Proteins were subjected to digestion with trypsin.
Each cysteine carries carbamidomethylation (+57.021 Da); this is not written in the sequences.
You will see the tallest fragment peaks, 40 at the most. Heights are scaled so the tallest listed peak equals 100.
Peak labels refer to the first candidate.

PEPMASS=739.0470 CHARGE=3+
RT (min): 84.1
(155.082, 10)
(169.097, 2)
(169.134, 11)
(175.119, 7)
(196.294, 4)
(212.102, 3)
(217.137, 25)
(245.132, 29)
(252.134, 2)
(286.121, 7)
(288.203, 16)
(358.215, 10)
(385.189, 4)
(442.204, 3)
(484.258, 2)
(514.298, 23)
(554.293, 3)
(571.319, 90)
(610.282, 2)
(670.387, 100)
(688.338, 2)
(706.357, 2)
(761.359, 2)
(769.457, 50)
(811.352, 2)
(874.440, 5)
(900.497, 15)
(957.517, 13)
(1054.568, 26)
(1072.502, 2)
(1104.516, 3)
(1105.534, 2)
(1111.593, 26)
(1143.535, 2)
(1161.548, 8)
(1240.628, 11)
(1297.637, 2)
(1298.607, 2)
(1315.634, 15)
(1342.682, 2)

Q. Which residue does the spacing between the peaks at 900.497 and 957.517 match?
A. Observed difference: 57.020. Matching residue: glycine (G). Residue mass: 57.021.

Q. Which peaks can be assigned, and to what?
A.
175.119: y1 +R
288.203: y2 +L
514.298: y4 +PE
571.319: y5 +G
670.387: y6 +V
769.457: y7 +V
900.497: y8 +M
957.517: y9 +G
1054.568: y10 +P
1111.593: y11 +G
1240.628: y12 +E
245.132: b2 +IM
358.215: b3 +L
706.357: b7
874.440: b9 +PA
1315.634: b14
554.293: y5-NH3
217.137: a2
155.082: int(GP)
169.097: int(PA)
212.102: int(GGP)
286.121: int(PGM)
385.189: int(PGMV)
484.258: int(PGMVV)

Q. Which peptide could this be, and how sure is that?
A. IMLFSGGPATEGPGMVVGPELR - confident, 99%

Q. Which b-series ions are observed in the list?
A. b2, b3, b7, b9 and b14.